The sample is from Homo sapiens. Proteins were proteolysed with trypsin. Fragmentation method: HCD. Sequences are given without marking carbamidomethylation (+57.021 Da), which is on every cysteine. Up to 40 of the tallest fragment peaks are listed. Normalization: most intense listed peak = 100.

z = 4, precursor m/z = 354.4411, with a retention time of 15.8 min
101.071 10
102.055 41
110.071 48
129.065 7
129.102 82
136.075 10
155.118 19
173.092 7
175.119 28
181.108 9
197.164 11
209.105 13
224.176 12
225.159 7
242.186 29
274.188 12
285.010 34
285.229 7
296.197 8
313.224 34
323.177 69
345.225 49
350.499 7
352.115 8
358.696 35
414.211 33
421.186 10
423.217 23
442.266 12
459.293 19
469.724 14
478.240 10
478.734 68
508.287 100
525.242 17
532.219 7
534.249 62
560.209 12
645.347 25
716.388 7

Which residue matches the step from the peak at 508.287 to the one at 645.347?
The gap amounts to 137.060; the matching residue is histidine (H) at residue mass 137.059.

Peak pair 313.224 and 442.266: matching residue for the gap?
A difference of 129.042 is observed; it matches glutamate (E), residue mass 129.043.

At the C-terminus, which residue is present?
Arginine [R].

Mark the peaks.
mz,ion
175.12,y1
274.19,y2
345.23,y3
508.29,y4
645.35,y5
323.18,y5^2
716.39,y6
358.70,y6^2
423.22,y7^2
242.19,b2
313.22,b3
442.27,b4
478.24,y8-H2O^2
478.73,y8-NH3^2
224.18,b2-H2O
225.16,b2-NH3
296.20,b3-NH3
285.23,a3
181.11,internal AH-CO
209.11,internal AH
101.07,imm Q
102.06,imm E
110.07,imm H
136.08,imm Y

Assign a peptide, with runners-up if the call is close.
KLAEQEAHYAVR
Certainty: almost certain, 99%
Also possible: -

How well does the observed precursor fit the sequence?
A theoretical m/z of 354.4414 puts the error at -0.8 ppm.